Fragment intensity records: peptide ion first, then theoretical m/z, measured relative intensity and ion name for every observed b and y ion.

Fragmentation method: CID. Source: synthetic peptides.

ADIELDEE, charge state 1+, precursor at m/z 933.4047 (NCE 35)
300.155; 2.0 "b3"
392.130; 1.0 "y3"
429.198; 13.0 "b4"
505.214; 7.0 "y4"
542.282; 23.0 "b5"
634.257; 5.0 "y5"
657.309; 44.0 "b6"
747.341; 2.0 "y6"
786.352; 100.0 "b7"
862.368; 2.0 "y7"

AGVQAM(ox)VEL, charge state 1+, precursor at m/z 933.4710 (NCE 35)
356.193; 2.0 "b4"
427.230; 4.0 "b5"
507.248; 5.0 "y4"
574.265; 31.0 "b6"
578.285; 8.0 "y5"
673.334; 100.0 "b7"
706.344; 9.0 "y6"
802.376; 96.0 "b8"
805.412; 3.0 "y7"
862.434; 1.0 "y8"

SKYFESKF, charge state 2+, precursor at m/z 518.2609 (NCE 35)
166.086; 23.0 "y1"
216.134; 38.0 "b2"
294.181; 35.0 "y2"
328.158; 3.0 "b5++"
329.166; 1.0 "y5++"
371.674; 31.0 "b6++"
379.198; 18.0 "b3"
381.213; 27.0 "y3"
410.697; 2.0 "y6++"
435.721; 20.0 "b7++"
474.745; 10.0 "y7++"
510.256; 100.0 "y4"
526.266; 9.0 "b4"
655.309; 27.0 "b5"
657.324; 31.0 "y5"
742.341; 13.0 "b6"
820.388; 76.0 "y6"
870.436; 23.0 "b7"

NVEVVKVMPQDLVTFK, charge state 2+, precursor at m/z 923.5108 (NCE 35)
294.181; 2.8 "y2"
343.161; 13.9 "b3"
395.229; 13.9 "y3"
442.230; 29.2 "b4"
450.255; 9.7 "b8++"
474.263; 1.4 "y8++"
494.297; 6.9 "y4"
498.781; 4.2 "b9++"
539.784; 4.2 "y9++"
541.298; 25.0 "b5"
562.810; 4.2 "b10++"
589.318; 4.2 "y10++"
607.381; 22.2 "y5"
620.324; 8.3 "b11++"
653.365; 11.1 "y11++"
669.393; 11.1 "b6"
676.866; 6.9 "b12++"
702.900; 13.9 "y12++"
722.408; 13.9 "y6"
726.400; 6.9 "b13++"
752.434; 20.8 "y13++"
768.461; 59.7 "b7"
776.924; 16.7 "b14++"
816.955; 27.8 "y14++"
850.467; 20.8 "y7"
866.489; 13.9 "y15++"
899.502; 61.1 "b8"
947.520; 80.6 "y8"
996.555; 5.6 "b9"
1078.560; 100.0 "y9"
1124.613; 2.8 "b10"
1177.629; 87.5 "y10"
1239.640; 20.8 "b11"
1305.724; 40.3 "y11"
1352.724; 5.6 "b12"
1404.792; 23.6 "y12"
1451.793; 9.7 "b13"
1503.860; 5.6 "y13"
1552.840; 4.2 "b14"
1632.903; 2.8 "y14"
1699.909; 6.9 "b15"

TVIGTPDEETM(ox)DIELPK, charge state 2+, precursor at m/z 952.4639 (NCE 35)
314.207; 2.0 "b3"
357.250; 8.0 "y3"
472.277; 9.0 "b5"
486.292; 9.0 "y4"
599.376; 5.0 "y5"
684.356; 1.0 "b7"
714.403; 4.0 "y6"
716.829; 37.0 "y12++"
767.353; 12.0 "y13++"
795.864; 25.0 "y14++"
813.399; 2.0 "b8"
852.406; 92.0 "y15++"
861.439; 4.0 "y7"
962.486; 6.0 "y8"
1091.529; 8.0 "y9"
1190.525; 2.0 "b11"
1220.572; 7.0 "y10"
1305.552; 2.0 "b12"
1335.598; 5.0 "y11"
1418.635; 3.0 "b13"
1432.651; 100.0 "y12"
1533.699; 6.0 "y13"
1547.678; 6.0 "b14"
1590.720; 13.0 "y14"
1660.762; 10.0 "b15"
1703.804; 2.0 "y15"

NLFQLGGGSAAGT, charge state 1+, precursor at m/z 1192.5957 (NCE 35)
503.261; 2.0 "b4"
520.236; 3.0 "y7"
577.258; 14.0 "y8"
616.345; 10.0 "b5"
673.367; 10.0 "b6"
690.342; 18.0 "y9"
730.388; 4.0 "b7"
787.410; 15.0 "b8"
818.400; 20.0 "y10"
874.442; 23.0 "b9"
945.479; 43.0 "b10"
965.469; 19.0 "y11"
1016.516; 100.0 "b11"
1073.537; 66.0 "b12"
1078.553; 4.0 "y12"

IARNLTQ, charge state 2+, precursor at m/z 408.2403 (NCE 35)
147.076; 43.9 "y1"
185.128; 5.5 "b2"
228.140; 2.2 "b4++"
248.124; 24.2 "y2"
284.682; 3.3 "b5++"
316.180; 4.4 "y5++"
335.206; 7.7 "b6++"
341.230; 6.6 "b3"
351.698; 56.1 "y6++"
361.208; 3.3 "y3"
455.272; 3.3 "b4"
475.251; 2.2 "y4"
568.357; 33.0 "b5"
631.352; 15.4 "y5"
669.404; 100.0 "b6"
702.389; 9.9 "y6"

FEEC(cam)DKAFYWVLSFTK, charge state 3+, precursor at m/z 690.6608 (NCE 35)
241.634; 2.0 "y4++"
248.160; 2.0 "y2"
277.118; 11.0 "b2"
347.710; 2.0 "y6++"
395.229; 9.0 "y3"
405.160; 2.0 "b6++"
406.161; 4.0 "b3"
440.679; 9.0 "b7++"
482.261; 41.0 "y4"
514.213; 7.0 "b8++"
522.282; 18.0 "y8++"
566.192; 5.0 "b4"
595.345; 88.0 "y5"
631.334; 3.0 "y10++"
681.218; 21.0 "b5"
694.413; 20.0 "y6"
695.382; 14.0 "y11++"
738.319; 54.0 "b11++"
752.895; 7.0 "y12++"
794.861; 29.0 "b12++"
809.313; 7.0 "b6"
832.911; 13.0 "y13++"
838.377; 13.0 "b13++"
880.493; 58.0 "y7"
897.432; 100.0 "y14++"
911.911; 2.0 "b14++"
961.953; 16.0 "y15++"
1027.419; 20.0 "b8"
1043.556; 17.0 "y8"
1190.625; 19.0 "y9"
1376.562; 3.0 "b10"